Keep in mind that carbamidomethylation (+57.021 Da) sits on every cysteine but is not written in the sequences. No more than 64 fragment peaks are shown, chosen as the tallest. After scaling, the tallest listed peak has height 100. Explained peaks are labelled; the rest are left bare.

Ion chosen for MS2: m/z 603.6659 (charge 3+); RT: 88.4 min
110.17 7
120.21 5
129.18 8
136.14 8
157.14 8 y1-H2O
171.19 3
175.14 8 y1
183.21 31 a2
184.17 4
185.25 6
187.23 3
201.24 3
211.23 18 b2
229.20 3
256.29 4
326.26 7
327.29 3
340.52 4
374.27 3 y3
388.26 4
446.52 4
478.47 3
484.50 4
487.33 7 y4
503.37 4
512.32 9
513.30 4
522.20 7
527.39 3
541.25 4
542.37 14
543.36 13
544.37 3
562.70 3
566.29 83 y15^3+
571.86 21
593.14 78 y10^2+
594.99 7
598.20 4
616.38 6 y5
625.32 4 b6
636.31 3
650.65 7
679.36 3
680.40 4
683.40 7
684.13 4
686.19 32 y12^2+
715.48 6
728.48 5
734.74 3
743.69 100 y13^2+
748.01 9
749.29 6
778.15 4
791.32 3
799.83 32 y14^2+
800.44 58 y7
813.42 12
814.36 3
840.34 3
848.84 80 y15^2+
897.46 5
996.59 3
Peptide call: IPLDADLRDAIELAQR, probability 99%
Formula: C78H133N23O26 | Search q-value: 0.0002

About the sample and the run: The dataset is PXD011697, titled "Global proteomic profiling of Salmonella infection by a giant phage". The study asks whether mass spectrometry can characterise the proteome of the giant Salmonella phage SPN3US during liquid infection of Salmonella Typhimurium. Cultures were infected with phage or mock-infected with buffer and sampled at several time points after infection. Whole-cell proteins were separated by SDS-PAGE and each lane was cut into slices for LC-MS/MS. Recorded for this sample: organism: Salmonella enterica serovar Typhimurium; material: cells; medium: M9CA medium with glucose. Protein cleavage by trypsin. Run on Orbitrap Fusion Lumos. Fragment tolerance: 0.5 m/z.